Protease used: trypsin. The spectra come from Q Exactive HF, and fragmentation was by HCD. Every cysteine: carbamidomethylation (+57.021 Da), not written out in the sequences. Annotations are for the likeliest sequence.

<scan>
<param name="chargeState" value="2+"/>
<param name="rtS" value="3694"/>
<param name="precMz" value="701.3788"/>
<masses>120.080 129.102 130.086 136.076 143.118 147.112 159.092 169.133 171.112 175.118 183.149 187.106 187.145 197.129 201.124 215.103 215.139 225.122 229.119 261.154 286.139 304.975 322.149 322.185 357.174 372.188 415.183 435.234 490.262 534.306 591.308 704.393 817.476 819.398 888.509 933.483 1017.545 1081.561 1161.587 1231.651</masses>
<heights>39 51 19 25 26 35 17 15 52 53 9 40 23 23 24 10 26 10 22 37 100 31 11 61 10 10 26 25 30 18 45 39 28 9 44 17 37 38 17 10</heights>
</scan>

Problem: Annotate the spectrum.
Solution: 129.102 (y1-H2O), 130.086 (y1-NH3), 143.118 (a2), 147.112 (y1), 171.112 (b2), 187.106 (internal DV-CO), 187.145 (internal LT-CO), 197.129 (internal LT-H2O), 201.124 (internal VE-CO), 215.103 (internal DV), 215.139 (internal LT), 229.119 (internal VE), 261.154 (y2), 286.139 (b3), 372.188 (y3-NH3), 415.183 (internal ADVE), 490.262 (y4), 591.308 (y5), 704.393 (y6), 817.476 (y7), 888.509 (y8), 1017.545 (y9), 1231.651 (y11)

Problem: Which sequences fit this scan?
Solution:
1. VADVEALLTTQNK: 99%